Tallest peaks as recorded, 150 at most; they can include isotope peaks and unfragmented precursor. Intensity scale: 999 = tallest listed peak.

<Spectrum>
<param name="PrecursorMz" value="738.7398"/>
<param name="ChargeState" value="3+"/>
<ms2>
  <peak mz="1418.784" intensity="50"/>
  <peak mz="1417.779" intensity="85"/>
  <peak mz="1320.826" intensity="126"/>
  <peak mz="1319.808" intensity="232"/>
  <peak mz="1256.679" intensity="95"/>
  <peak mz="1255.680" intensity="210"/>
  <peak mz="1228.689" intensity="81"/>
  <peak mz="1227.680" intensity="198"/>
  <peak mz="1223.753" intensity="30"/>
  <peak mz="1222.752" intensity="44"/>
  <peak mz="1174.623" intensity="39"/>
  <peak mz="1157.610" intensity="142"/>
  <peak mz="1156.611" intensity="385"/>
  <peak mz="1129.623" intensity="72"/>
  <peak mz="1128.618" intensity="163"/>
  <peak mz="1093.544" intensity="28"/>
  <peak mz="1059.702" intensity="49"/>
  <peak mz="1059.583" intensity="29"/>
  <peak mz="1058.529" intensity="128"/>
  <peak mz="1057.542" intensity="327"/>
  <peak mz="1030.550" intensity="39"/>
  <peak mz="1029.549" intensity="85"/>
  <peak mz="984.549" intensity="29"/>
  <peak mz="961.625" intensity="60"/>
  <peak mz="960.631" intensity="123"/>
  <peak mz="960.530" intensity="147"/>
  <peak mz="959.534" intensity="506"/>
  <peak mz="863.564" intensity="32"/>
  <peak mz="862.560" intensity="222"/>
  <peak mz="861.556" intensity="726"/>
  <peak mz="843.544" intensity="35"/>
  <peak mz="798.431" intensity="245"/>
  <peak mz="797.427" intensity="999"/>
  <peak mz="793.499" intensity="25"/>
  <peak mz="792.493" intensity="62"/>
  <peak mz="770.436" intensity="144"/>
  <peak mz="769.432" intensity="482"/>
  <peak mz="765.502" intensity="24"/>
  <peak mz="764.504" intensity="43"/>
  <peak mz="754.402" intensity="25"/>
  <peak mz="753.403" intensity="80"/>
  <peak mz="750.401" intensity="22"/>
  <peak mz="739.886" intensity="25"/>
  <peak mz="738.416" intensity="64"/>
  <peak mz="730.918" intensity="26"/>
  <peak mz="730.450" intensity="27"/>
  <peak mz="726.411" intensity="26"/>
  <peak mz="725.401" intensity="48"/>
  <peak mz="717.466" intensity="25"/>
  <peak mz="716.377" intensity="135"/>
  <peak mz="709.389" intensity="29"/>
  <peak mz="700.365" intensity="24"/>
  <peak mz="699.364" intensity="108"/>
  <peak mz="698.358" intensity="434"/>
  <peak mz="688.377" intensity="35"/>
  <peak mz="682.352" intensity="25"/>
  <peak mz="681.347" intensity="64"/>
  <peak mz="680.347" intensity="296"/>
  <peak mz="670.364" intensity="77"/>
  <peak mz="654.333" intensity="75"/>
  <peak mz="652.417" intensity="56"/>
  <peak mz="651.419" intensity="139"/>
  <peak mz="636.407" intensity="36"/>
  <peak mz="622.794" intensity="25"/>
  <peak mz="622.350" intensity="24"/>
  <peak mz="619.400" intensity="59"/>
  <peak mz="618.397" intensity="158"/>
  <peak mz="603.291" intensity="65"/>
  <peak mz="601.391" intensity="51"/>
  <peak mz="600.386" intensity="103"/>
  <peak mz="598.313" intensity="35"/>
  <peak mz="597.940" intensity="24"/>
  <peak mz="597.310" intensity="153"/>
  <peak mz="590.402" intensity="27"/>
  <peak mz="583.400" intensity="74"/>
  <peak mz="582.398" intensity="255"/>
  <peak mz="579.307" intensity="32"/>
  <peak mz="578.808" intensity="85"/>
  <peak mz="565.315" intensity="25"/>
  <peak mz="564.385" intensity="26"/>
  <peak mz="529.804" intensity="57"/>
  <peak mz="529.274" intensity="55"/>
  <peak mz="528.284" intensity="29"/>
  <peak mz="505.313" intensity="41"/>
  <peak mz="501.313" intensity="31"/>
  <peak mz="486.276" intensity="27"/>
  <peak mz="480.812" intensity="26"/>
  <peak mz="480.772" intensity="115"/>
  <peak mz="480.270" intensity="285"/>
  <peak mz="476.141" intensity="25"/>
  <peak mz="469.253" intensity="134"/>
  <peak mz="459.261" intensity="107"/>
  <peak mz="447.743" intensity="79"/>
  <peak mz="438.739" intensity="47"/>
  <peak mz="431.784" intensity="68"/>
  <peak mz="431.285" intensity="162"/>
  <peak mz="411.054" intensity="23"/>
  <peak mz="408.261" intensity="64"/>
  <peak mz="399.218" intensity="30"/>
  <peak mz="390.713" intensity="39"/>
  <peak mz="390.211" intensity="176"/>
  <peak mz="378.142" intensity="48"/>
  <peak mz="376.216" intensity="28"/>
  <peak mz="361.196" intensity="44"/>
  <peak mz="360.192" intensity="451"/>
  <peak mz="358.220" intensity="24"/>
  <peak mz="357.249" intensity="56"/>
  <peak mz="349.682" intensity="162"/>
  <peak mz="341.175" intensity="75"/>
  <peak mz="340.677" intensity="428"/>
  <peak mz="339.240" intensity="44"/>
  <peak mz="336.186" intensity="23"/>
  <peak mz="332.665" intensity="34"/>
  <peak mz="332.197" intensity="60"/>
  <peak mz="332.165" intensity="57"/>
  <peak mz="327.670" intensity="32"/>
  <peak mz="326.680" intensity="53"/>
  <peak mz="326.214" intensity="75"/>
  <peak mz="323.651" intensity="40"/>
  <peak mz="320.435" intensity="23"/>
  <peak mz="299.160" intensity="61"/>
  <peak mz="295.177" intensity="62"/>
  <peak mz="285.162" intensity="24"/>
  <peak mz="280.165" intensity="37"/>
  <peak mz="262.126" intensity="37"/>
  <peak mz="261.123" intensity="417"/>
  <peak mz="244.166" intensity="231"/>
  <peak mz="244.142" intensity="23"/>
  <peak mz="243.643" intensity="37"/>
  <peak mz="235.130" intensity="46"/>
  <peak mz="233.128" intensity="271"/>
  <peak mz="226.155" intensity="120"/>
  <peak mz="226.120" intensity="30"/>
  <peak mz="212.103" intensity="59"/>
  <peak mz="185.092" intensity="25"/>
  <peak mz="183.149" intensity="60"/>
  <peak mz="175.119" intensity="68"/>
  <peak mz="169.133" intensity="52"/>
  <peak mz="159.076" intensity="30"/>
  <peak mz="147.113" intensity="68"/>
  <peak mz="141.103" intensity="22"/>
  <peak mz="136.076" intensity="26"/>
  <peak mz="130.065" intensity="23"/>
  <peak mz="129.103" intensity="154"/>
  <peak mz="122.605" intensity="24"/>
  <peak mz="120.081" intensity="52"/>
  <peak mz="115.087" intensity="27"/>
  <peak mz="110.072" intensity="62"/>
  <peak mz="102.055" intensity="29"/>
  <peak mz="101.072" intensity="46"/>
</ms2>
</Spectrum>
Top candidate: RSPQQTVPYVVPLS[Phospho]PKLPK [99%]
Monoisotopic mass: 2213.1973 Da
Precursor mass error: +0.1 ppm
Share of listed intensity explained: 83%
From protein: Sex comb on midleg-like protein 2 (SCML2, Q9UQR0)
Order not shown by the fragments: S2-Q4, P12-S14, P15-K16
Marked peaks: Q immonium 101.072 | y1-H2O 129.103 | Y immonium 136.076 | y1 147.113 | internal-SP 185.092 | internal-PQ 226.120 | y2-H2O 226.155 | internal-PY-CO 233.128 | b4²⁺ 235.130 | y2 244.166 | internal-PY 261.123 | internal-PY 13C 262.126 | b5²⁺ 299.160 | y6-H3PO4²⁺ 326.214 | y3-H2O 339.240 | b6-H2O²⁺ 340.677 | b6-H2O²⁺ 13C 341.175 | b6²⁺ 349.682 | y3 357.249 | internal-VPY 360.192 | internal-VPY 13C 361.196 | internal-PLS[Phospho] 378.142 | b7-H2O²⁺ 390.211 | b7-H2O²⁺ 13C 390.713 | b7²⁺ 399.218 | y8-H3PO4²⁺ 431.285 | y8-H3PO4²⁺ 13C 431.784 | b8-H2O²⁺ 438.739 | b8²⁺ 447.743 | internal-VPYV 459.261 | b4 469.253 | y8²⁺ 480.270 | y8²⁺ 13C 480.772 | y9-H3PO4²⁺ 480.812 | b9²⁺ 529.274 | y9²⁺ 529.804 | b10²⁺ 578.808 | b10²⁺ 13C 579.307 | y5 582.398 | y5 13C 583.400 | b5 597.310 | b5 13C 598.313 | internal-PLS[Phospho]PK 603.291 | y6-H3PO4 651.419 | y6-H3PO4 13C 652.417 | a6 670.364 | b6-H2O 680.347 | b6-H2O 13C 681.347 | b6-H2O 13C2 682.352 | b6 698.358 | b6 13C 699.364 | b6 13C2 700.365 | internal-PLS[Phospho]PKL 716.377 | y7-H3PO4 764.504 | y7-H3PO4 13C 765.502 | a7 769.432 | a7 13C 770.436 | b7 797.427 | b7 13C 798.431 | y8-H3PO4 861.556 | y8-H3PO4 13C 862.560 | y8-H3PO4 13C2 863.564 | y8 959.534 | y8 13C 960.530 | y9-H3PO4 960.631 | y9-H3PO4 13C 961.625 | y18²⁺ 1029.549 | b9 1057.542 | b9 13C 1058.529 | y10-H3PO4 1059.702 | a10 1128.618 | a10 13C 1129.623 | b10 1156.611 | b10 13C 1157.610 | y11-H3PO4 1222.752 | y11-H3PO4 13C 1223.753 | a11 1227.680 | a11 13C 1228.689 | b11 1255.680 | b11 13C 1256.679 | y12-H3PO4 1319.808 | y12-H3PO4 13C 1320.826 | y12 1417.779 | y12 13C 1418.784

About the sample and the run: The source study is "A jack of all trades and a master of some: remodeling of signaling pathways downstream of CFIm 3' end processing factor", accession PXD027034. Origin (species): Homo sapiens. Recorded for this sample: material: cultured cells (cell line). Spectra from Q Exactive HF.